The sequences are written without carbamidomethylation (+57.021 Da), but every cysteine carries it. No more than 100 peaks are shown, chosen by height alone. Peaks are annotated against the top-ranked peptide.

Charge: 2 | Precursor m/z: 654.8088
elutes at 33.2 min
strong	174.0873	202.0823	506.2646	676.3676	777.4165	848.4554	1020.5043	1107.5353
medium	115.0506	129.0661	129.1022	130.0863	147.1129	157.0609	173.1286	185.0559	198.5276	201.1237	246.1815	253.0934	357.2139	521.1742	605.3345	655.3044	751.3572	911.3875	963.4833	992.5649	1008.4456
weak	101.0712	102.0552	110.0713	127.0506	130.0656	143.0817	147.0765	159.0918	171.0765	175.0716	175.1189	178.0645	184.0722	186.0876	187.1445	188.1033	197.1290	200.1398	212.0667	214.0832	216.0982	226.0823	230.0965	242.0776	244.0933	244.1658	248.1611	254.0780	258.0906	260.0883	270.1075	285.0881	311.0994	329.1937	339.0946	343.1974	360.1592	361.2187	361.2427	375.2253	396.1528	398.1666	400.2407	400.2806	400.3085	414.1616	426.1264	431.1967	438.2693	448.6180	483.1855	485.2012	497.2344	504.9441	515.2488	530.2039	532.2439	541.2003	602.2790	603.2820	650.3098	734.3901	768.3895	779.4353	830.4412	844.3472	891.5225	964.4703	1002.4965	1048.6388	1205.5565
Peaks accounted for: 777.4165 y7, 1020.5043 y10, 202.0823 b2, 1107.5353 y11, 174.0873 a2, 506.2646 y4, 848.4554 y8, 676.3676 y6, 157.0609 int(SS-H2O), 147.1129 y1, 129.1022 y1-H2O, 246.1815 y2, 605.3345 y5, 130.0863 y1-NH3, 963.4833 y9, 185.0559 b2-NH3, 357.2139 y3-H2O, 102.0552 immonium E, 431.1967 int(AVME), 184.0722 b2-H2O, 360.1592 int(VME), 375.2253 y3, 147.0765 int(SS-CO), 343.1974 int(ATAV), 242.0776 int(SGD-H2O), 175.0716 int(SS), 260.0883 int(SGD), 1002.4965 y10-H2O, 830.4412 y8-H2O, 244.0933 int(GDA)
Match: NSSGDATAVMEVK
Confidence: 99%
Elemental formula: C52H89N15O22S; Theoretical neutral mass: 1307.6027 Da; Precursor mass error: +0.2 ppm; Share of listed intensity explained: 60%; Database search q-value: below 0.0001; Measured neutral mass: 1307.603 Da
Probably mixed in: WDPCTSSDVSR (2+, m/z 655.28): 175.1189 y1, 361.2187 y3, 650.3098 y6, 751.3572 y7, 911.3875 y8, 1008.4456 y9

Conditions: Sample: Schistosoma mansoni. Experimental condition: material: esophageal fragment; time: adult, 45 days after mouse infection. The protein sample was treated with trypsin for digestion.